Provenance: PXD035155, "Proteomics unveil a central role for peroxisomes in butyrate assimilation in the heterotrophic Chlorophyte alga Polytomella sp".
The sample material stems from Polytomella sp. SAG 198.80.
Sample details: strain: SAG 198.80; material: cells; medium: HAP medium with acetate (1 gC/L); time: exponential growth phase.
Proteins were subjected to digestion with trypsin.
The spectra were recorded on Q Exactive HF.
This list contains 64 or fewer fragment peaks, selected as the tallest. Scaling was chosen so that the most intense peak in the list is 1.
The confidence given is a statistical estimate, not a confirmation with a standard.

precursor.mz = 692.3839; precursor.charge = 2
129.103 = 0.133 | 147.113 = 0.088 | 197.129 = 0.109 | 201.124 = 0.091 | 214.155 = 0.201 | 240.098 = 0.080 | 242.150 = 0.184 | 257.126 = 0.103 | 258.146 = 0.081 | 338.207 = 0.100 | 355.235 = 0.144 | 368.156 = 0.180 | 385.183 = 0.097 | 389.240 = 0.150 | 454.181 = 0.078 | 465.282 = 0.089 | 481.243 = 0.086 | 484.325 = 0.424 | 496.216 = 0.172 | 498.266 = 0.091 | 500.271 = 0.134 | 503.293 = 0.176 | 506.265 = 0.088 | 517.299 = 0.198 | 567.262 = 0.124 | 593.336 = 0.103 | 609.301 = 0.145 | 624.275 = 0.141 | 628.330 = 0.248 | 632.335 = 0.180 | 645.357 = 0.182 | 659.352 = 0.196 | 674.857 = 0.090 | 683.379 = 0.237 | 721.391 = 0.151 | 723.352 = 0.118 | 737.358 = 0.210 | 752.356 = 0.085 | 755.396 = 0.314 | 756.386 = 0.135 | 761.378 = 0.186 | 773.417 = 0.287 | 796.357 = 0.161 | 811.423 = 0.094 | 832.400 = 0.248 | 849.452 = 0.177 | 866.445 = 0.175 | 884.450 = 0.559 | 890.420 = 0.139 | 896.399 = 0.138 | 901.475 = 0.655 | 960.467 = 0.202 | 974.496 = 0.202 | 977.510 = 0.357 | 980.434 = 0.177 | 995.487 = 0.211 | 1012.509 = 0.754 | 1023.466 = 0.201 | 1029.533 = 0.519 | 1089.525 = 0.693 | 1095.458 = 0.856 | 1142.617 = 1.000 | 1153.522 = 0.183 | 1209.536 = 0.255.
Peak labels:
ion	m/z
y1	147.113
y3	389.240
y4	517.299
y5	645.357
y6	773.417
y7	901.475
y8	1029.533
y9	1142.617
b2	242.150
b3	355.235
y1-H2O	129.103
y2-H2O	258.146
y4-NH3	500.271
y5-NH3	628.330
y6-NH3	756.386
y7-NH3	884.450
y8-NH3	1012.509
y8-H2O²⁺	506.265
b3-NH3	338.207
b4-H2O	465.282
b5-H2O	593.336
b7-H2O	849.452
b8-H2O	977.510
a2	214.155
p-H2O²⁺	683.379
int QQ	257.126
int QQQ	385.183
int LQQQ	498.266
Top candidate: QLLQQQQQLEK, 99%
Modifications: none; Formula: C59H102N18O20; Calculated mass: 1382.7518 Da; Error: +1.1 ppm; Matched intensity: 49%; Bonds covered: 8 of 10; Source protein: Uncharacterized protein (PPAR00522_LOCUS6737, A0A7S0UVJ7); Residues: 311-321; Precursor neutral mass: 1382.753 Da
Likely interfering peptide: EVEGAGDGVLC(cam)M(ox)K (2+, m/z 690.81): y3 454.181, y4 567.262, y6 723.352, y10 1023.466